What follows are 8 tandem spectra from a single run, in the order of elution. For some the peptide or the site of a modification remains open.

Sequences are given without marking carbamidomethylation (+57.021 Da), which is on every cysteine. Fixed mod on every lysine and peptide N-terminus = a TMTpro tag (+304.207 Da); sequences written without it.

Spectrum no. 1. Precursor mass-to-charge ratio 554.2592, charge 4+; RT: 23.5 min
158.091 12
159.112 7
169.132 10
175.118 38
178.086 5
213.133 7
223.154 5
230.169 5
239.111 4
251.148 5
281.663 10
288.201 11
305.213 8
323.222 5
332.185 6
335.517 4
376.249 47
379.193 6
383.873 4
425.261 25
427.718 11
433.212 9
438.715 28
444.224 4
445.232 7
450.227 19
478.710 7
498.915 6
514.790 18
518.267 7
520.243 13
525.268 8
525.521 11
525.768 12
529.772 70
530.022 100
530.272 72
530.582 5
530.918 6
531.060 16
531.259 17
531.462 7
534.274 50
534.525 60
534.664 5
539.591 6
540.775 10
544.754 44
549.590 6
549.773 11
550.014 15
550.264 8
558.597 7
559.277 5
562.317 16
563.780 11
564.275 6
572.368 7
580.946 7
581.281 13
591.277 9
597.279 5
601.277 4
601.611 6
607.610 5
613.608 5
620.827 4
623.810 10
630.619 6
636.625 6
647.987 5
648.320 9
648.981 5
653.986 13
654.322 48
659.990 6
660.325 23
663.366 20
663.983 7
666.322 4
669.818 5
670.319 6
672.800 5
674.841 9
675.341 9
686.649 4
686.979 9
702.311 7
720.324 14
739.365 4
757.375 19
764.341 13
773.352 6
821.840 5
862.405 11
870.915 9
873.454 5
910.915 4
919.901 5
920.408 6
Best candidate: APVS[+79.9663]GSRSPDREASGSGGR (0.65); alternatively APVSGSRS[+79.9663]PDREASGSGGR (0.20); alternatively APVSGS[+79.9663]RSPDREASGSGGR (0.05)
Positional isomers that this scan does not fully resolve.
Organism: Homo sapiens
Identified fragments under the best match:
158.091 → y1-NH3
175.118 → y1
305.213 → cleaved tag
376.249 → b1
433.212 → y5
438.715 → y9 2+
498.915 → b11 3+
514.790 → b8-H3PO4 2+
520.243 → y6
529.772 → precursor-H3PO4 4+
530.022 → precursor-H3PO4 4+ isotope
530.272 → precursor-H3PO4 4+ 2nd isotope
544.754 → y11 2+
550.014 → precursor-NH3 4+
550.264 → precursor-NH3 4+ isotope
563.780 → b8 2+
572.368 → b3
591.277 → y7
613.608 → y18 3+
620.827 → b10-H3PO4 2+
666.322 → y13 2+
669.818 → b10 2+
670.319 → b10 2+ isotope
702.311 → y8-H2O
720.324 → y8
739.365 → b4
821.840 → y16 2+
870.915 → y18-H3PO4 2+
919.901 → y18 2+
920.408 → y18 2+ isotope

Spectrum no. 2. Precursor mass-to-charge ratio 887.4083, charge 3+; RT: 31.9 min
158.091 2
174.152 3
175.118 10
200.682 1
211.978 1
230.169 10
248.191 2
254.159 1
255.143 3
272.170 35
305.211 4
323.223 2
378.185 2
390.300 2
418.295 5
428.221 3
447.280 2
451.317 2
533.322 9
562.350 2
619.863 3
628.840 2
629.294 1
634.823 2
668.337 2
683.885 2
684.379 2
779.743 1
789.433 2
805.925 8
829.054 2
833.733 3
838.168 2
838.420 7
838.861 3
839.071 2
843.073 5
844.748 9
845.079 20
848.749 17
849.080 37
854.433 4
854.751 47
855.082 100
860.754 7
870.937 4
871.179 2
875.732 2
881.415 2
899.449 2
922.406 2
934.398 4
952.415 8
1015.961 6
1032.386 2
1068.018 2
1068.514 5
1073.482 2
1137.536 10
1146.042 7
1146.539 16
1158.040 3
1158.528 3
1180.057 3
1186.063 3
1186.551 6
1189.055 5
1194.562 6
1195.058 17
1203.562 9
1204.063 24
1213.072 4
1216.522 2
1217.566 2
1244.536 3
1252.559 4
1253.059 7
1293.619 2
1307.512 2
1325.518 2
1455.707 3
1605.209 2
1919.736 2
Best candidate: IDASKNEEDEGHSNSS[+79.9663]PR (0.90); alternatively IDASKNEEDEGHSNS[+79.9663]SPR (0.05)
Positional isomers that this scan does not fully resolve.
PTMs: phosphorylation on S16; Residues the ladder does not order: A3-K5, N6-E7, E8-D9, E10-N14, S15-S16
Identified fragments under the best match:
158.091 → y1-NH3
175.118 → y1
254.159 → y2-H2O
255.143 → y2-NH3
272.170 → y2
305.211 → cleaved tag
390.300 → a1
418.295 → b1
428.221 → y4-H3PO4
533.322 → b2
562.350 → b5 2+
629.294 → y6-H3PO4
683.885 → b7 2+
805.925 → b9 2+
854.751 → precursor-H3PO4 3+
855.082 → precursor-H3PO4 3+ isotope
881.415 → precursor-H2O 3+
952.415 → y9-H3PO4
1032.386 → y9-H2O
1068.018 → b14 2+
1068.514 → b14 2+ isotope
1146.042 → b16-H3PO4 2+
1146.539 → b16-H3PO4 2+ isotope
1194.562 → b17-H3PO4 2+
1195.058 → b17-H3PO4 2+ isotope
1325.518 → y12-H3PO4

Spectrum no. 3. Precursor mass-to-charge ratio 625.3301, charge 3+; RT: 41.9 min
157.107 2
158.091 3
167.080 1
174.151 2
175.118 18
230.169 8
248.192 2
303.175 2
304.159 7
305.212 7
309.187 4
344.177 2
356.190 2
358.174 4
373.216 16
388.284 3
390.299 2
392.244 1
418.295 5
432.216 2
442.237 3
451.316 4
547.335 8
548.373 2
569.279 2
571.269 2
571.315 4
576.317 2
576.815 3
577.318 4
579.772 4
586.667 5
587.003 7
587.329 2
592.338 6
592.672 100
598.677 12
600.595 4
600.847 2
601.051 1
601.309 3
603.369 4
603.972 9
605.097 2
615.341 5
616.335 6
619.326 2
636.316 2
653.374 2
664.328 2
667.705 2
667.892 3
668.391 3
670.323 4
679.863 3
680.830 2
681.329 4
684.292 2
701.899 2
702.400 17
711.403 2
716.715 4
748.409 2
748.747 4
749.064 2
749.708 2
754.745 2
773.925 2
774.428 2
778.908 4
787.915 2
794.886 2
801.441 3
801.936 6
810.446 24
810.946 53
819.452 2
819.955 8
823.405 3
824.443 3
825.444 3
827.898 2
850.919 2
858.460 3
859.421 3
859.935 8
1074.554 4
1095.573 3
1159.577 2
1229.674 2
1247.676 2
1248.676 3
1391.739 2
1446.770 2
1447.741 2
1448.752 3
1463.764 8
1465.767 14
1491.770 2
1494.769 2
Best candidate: LEPKEES[+79.9663]PTR (0.99)
PTMs: phosphorylation on S7; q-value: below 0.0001; Organism: Homo sapiens; Residues the ladder does not order: P3-E5, P8-T9
Identified fragments:
157.107 → y1-H2O
158.091 → y1-NH3
175.118 → y1
305.212 → cleaved tag
356.190 → y3-NH3
373.216 → y3
390.299 → a1
418.295 → b1
442.237 → y4-H3PO4
547.335 → b2
592.672 → precursor-H3PO4 3+
603.369 → b5 2+
615.341 → y8-H3PO4 2+
619.326 → precursor-H2O 3+
664.328 → y8 2+
667.892 → b6 2+
668.391 → b6 2+ isotope
679.863 → y9-H3PO4 2+
702.400 → b7-H3PO4 2+
1229.674 → y8-H3PO4

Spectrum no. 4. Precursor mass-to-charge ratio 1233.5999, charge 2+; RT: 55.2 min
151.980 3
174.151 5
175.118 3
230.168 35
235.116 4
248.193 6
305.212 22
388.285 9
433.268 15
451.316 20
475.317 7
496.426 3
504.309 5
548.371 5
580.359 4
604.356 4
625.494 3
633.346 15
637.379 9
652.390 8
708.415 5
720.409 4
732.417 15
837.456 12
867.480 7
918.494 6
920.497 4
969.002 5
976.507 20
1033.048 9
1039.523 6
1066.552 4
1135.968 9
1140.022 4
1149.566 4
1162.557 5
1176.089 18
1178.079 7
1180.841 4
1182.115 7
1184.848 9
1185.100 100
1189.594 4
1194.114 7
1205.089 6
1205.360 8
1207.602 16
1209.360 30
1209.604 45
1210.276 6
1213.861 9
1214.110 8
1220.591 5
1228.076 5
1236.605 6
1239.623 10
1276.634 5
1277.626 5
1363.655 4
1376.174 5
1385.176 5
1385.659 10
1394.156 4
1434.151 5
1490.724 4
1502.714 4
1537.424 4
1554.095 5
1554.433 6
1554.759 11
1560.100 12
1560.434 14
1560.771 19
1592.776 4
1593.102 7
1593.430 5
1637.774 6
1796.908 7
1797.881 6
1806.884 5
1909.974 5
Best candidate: AVEQEDELS[+79.9663]DVSQGGSK (0.90)
PTMs: phosphorylation on S9; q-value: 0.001; Organism: Homo sapiens; Residues the ladder does not order: A1-V2, E5-V11, S12-Q13, G14-S16
Identified fragments:
305.212 → cleaved tag
451.316 → y1
475.317 → b2
604.356 → b3
652.390 → y4
732.417 → b4
867.480 → y6

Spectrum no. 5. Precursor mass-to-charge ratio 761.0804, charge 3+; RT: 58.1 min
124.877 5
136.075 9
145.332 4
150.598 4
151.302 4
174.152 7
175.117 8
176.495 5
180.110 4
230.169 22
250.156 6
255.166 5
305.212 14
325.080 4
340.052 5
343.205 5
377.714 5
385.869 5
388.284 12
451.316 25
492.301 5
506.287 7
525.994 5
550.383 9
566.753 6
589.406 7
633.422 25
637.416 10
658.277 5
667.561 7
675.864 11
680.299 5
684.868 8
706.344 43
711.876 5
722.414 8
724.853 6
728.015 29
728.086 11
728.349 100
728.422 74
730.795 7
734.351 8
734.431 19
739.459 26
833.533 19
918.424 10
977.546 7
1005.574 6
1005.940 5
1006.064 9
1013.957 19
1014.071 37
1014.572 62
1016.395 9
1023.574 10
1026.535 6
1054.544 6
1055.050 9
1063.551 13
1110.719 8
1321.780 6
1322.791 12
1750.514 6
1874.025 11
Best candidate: SNMS[+79.9663]PDKPVSVK (0.99)
PTMs: phosphorylation on S4; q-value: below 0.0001; Residues the ladder does not order: S1-N2, M3-S4, P5-D6, P8-V9
Identified fragments:
305.212 → cleaved tag
451.316 → y1
506.287 → b2
550.383 → y2
633.422 → y6 2+
637.416 → y3
675.864 → b7-H3PO4 2+
706.344 → b4-H3PO4
724.853 → b7 2+
728.422 → precursor-H3PO4 3+
739.459 → y8 2+
833.533 → y5
918.424 → b6-H3PO4
1016.395 → b6

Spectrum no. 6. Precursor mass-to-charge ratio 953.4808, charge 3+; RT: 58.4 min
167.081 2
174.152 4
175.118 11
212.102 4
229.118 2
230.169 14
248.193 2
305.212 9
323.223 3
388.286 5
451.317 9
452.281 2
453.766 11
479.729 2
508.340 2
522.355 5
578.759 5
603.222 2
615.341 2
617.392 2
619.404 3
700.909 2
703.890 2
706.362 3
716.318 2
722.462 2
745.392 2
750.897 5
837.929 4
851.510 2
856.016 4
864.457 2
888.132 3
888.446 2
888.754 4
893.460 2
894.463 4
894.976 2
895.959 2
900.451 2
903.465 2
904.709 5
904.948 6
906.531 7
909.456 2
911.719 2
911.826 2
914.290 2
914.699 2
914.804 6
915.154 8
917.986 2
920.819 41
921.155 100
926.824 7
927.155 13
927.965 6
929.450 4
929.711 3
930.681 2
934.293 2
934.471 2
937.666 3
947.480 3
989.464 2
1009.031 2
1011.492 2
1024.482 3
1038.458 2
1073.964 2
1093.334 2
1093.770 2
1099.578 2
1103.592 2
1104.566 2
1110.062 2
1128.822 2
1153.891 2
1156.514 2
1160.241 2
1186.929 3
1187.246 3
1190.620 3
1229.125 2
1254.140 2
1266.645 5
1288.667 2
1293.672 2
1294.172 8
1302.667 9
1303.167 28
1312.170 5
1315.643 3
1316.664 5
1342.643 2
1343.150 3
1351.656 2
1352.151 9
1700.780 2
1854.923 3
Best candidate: FYETKEESYS[+79.9663]PSKDR (0.90); alternatively FYETKEES[+79.9663]YSPSKDR (0.05)
Positional isomers that this scan does not fully resolve.
PTMs: phosphorylation on S10; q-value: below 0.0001; Organism: Homo sapiens; Residues the ladder does not order: E3-E6, E7-Y9, P11-D14
Identified fragments under the best match:
175.118 → y1
305.212 → cleaved tag
452.281 → b1
453.766 → y5 2+
615.341 → b2
703.890 → b6 2+
893.460 → b9 2+
906.531 → y5
920.819 → precursor-H3PO4 3+
921.155 → precursor-H3PO4 3+ isotope
927.965 → b10-H3PO4 2+
947.480 → precursor-H2O 3+
1009.031 → y12-H3PO4 2+
1293.672 → b14-H3PO4 2+
1342.643 → b14 2+
1343.150 → b14 2+ isotope
1854.923 → b10-H3PO4

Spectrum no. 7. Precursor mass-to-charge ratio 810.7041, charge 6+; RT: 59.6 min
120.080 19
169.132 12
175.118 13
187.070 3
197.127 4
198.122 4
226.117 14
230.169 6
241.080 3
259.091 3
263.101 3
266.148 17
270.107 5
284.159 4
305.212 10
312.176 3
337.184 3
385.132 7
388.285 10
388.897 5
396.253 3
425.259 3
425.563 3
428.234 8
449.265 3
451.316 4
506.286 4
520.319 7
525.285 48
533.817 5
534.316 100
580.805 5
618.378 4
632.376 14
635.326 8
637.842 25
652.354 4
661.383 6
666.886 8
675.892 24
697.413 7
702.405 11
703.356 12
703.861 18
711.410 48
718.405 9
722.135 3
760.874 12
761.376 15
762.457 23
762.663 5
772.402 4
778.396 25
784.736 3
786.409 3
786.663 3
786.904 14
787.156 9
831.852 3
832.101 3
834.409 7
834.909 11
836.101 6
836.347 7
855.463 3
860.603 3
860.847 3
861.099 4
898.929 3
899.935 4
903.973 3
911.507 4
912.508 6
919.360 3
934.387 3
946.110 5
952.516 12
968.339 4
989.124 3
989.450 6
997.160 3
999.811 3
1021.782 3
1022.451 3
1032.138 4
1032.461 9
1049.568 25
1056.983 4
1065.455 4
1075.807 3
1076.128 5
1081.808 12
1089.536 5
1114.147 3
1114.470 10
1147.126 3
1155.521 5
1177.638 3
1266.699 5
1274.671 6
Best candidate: GSGEKPVSAPGDDTES[+79.9663]LHS[+79.9663]QGEEEFDMPQPPHGHVLHR (0.30); alternatively GSGEKPVS[+79.9663]APGDDTESLHS[+79.9663]QGEEEFDMPQPPHGHVLHR (0.15); alternatively GSGEKPVS[+79.9663]APGDDTES[+79.9663]LHSQGEEEFDMPQPPHGHVLHR (0.15); alternatively GSGEKPVSAPGDDT[+79.9663]ESLHS[+79.9663]QGEEEFDMPQPPHGHVLHR (0.15)
Positional isomers that this scan does not fully resolve.
Identified fragments under the best match:
120.080 → imm. F
169.132 → int PV-CO
175.118 → y1
187.070 → int GE
197.127 → int PV
198.122 → int PQ-CO
226.117 → int PQ
241.080 → int EE-H2O
259.091 → int EE
263.101 → int FD
266.148 → int PVS-H2O
270.107 → int PGD
284.159 → int PVS
305.212 → cleaved tag
312.176 → y2
385.132 → int PGDD
425.259 → y3
425.563 → y11 3+
428.234 → y7 2+
449.265 → b2
506.286 → b3
525.285 → y9 2+
534.316 → b5 2+
580.805 → y10-NH3 2+
632.376 → b7 2+
635.326 → b4
637.842 → y11 2+
661.383 → y5
666.886 → b8-H2O 2+
675.892 → b8 2+
702.405 → b9-H2O 2+
703.356 → y12 2+
703.861 → y12 2+ isotope
711.410 → b9 2+
718.405 → y6
760.874 → y13 2+
761.376 → y13 2+ isotope
834.409 → y14 2+
834.909 → y14 2+ isotope
855.463 → y7
898.929 → y15 2+
952.516 → y8
1021.782 → b23 3+
1049.568 → y9
1274.671 → y11

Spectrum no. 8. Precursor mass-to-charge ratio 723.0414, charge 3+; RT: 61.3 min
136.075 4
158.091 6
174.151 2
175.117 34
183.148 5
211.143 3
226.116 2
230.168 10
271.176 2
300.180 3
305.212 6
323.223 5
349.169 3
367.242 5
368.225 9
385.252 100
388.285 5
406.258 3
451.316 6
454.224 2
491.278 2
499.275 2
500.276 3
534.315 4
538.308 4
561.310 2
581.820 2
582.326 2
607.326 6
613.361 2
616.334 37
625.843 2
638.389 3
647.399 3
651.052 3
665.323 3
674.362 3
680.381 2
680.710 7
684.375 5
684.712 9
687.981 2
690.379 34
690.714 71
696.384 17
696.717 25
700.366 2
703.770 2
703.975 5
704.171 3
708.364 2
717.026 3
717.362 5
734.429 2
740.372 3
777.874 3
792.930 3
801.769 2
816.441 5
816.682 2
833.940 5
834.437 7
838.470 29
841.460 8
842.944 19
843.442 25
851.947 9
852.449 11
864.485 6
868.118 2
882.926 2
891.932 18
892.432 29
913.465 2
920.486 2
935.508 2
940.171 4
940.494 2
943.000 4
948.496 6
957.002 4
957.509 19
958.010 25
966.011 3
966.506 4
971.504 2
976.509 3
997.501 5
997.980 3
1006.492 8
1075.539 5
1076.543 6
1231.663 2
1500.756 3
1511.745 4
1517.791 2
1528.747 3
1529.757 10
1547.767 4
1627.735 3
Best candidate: TQLSQGRSS[+79.9663]PQLDPLR (0.95)
PTMs: phosphorylation on S9; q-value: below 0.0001; Residues the ladder does not order: Q5-R7, P10-Q11, P14-L15
Identified fragments:
158.091 → y1-NH3
175.117 → y1
183.148 → int PL-CO
211.143 → int PL
226.116 → int PQ
271.176 → y2-NH3
305.212 → cleaved tag
367.242 → y3-H2O
368.225 → y3-NH3
385.252 → y3
406.258 → b1
454.224 → int PQLD
500.276 → y4
534.315 → b2
538.308 → b7 2+
581.820 → b8 2+
582.326 → b8 2+ isotope
613.361 → y5
616.334 → b9-H3PO4 2+
647.399 → b3
665.323 → b9 2+
690.379 → precursor-H3PO4 3+
690.714 → precursor-H3PO4 3+ isotope
717.362 → precursor-NH3 3+
734.429 → b4
777.874 → b11 2+
838.470 → y7
842.944 → b13-H3PO4 2+
843.442 → b13-H3PO4 2+ isotope
882.926 → b13-H2O 2+
891.932 → b13 2+
892.432 → b13 2+ isotope
1231.663 → b9-H3PO4

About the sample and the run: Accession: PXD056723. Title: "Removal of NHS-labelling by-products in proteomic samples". Species in the dataset: Homo sapiens and Bos taurus. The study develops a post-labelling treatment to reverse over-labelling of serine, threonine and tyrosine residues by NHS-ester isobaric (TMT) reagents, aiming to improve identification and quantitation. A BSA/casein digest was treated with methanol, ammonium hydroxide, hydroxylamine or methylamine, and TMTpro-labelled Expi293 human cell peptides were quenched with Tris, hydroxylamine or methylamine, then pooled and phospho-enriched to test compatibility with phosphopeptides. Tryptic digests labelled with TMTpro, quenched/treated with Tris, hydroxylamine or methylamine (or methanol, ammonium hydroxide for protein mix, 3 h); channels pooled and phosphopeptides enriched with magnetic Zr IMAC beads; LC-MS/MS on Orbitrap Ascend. Sample details: strain: Expi293; material: cell line tryptic peptides; treatment: pooled quench conditions; extract: phosphopeptide enriched (Zr IMAC); pooled channels: Tris, hydroxylamine, methylamine quench. Protease used: trypsin. MS2 spectra: HCD, acquired on Orbitrap Ascend.